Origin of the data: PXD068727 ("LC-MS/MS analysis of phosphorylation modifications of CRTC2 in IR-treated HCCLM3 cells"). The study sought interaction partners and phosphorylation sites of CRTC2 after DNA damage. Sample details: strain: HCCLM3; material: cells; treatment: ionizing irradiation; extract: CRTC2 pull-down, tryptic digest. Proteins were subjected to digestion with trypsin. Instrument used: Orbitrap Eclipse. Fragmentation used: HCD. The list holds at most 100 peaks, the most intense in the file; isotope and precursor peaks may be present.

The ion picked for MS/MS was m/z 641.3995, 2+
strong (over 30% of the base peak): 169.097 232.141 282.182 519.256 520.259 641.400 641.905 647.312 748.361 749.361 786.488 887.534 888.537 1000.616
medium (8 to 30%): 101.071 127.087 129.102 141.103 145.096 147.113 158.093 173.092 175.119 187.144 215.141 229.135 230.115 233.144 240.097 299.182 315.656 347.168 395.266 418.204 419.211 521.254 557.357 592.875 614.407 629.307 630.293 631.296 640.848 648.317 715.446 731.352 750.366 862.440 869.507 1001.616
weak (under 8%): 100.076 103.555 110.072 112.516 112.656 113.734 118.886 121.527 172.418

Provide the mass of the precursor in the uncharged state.
(m/z − 1.00728) × 2 = 1280.784 Da.

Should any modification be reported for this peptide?
No, none.

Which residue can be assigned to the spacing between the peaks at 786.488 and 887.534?
The difference is 101.046, which corresponds to threonine (T), residue mass 101.048.

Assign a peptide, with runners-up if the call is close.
{"PAILTATRPITK": "99%"}

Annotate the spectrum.
- 129.102: y1-H2O
- 141.103: a2
- 145.096: internal-TA-CO
- 147.113: y1
- 169.097: b2
- 173.092: internal-TA
- 187.144: internal-LT-CO
- 215.141: internal-LT
- 282.182: b3
- 395.266: b4
- 557.357: y10++
- 592.875: y11++
- 614.407: y5
- 641.400: precursor++
- 641.905: precursor++ 13C
- 715.446: y6
- 786.488: y7
- 887.534: y8
- 888.537: y8 13C
- 1000.616: y9
- 1001.616: y9 13C

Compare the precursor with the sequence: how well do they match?
The theoretical m/z is 641.3981, which gives an error of +2.2 ppm.

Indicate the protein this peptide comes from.
BRCA2-interacting transcriptional repressor EMSY (EMSY, Q7Z589), residues 621 to 632.

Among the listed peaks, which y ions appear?
y1, y5, y6, y7, y8, y9, y10 and y11.